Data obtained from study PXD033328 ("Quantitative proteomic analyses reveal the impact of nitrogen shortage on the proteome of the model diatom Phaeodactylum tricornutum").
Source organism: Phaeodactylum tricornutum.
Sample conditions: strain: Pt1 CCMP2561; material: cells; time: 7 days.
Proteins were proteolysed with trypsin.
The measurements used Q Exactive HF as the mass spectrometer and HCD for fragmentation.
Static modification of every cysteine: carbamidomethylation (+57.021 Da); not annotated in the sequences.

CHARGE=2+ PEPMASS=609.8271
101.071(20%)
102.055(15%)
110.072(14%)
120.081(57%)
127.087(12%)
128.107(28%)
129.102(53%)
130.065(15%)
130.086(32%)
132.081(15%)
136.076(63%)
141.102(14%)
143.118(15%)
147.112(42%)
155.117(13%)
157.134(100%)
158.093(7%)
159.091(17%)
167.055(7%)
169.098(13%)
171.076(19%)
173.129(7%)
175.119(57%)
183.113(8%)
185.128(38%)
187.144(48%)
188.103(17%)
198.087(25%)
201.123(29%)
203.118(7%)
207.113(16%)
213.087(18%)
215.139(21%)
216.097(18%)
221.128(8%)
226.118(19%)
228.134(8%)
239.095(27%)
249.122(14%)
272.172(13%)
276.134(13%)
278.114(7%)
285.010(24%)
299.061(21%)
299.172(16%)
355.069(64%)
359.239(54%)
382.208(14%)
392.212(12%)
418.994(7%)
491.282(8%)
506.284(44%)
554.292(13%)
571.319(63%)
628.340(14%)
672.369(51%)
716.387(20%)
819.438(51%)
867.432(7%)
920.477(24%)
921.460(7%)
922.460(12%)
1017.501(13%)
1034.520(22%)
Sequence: AINTFTPDIAR
Certainty: 0.99
Chemical formula: C54H87N15O17; Share of listed intensity explained: 37%; Taxon: Phaeodactylum tricornutum; Observed mass: 1217.640 Da; Stretches of unproven order: A1-I2, P7-D8, I9-A10
Fragment annotation:
101.071(20%) n/a
102.055(15%) n/a
110.072(14%) n/a
120.081(57%) imm(F)
127.087(12%) n/a
128.107(28%) n/a
129.102(53%) n/a
130.065(15%) n/a
130.086(32%) n/a
132.081(15%) n/a
136.076(63%) n/a
141.102(14%) n/a
143.118(15%) n/a
147.112(42%) n/a
155.117(13%) n/a
157.134(100%) a2
158.093(7%) y1-NH3
159.091(17%) n/a
167.055(7%) n/a
169.098(13%) n/a
171.076(19%) n/a
173.129(7%) n/a
175.119(57%) y1
183.113(8%) n/a
185.128(38%) b2
187.144(48%) n/a
188.103(17%) n/a
198.087(25%) n/a
201.123(29%) n/a
203.118(7%) n/a
207.113(16%) n/a
213.087(18%) n/a
215.139(21%) n/a
216.097(18%) n/a
221.128(8%) n/a
226.118(19%) n/a
228.134(8%) n/a
239.095(27%) n/a
249.122(14%) n/a
272.172(13%) n/a
276.134(13%) n/a
278.114(7%) n/a
285.010(24%) n/a
299.061(21%) n/a
299.172(16%) b3
355.069(64%) n/a
359.239(54%) y3
382.208(14%) b4-H2O
392.212(12%) n/a
418.994(7%) n/a
491.282(8%) n/a
506.284(44%) n/a
554.292(13%) y5-NH3
571.319(63%) y5
628.340(14%) n/a
672.369(51%) y6
716.387(20%) n/a
819.438(51%) y7
867.432(7%) n/a
920.477(24%) y8
921.460(7%) n/a
922.460(12%) n/a
1017.501(13%) y9-NH3
1034.520(22%) y9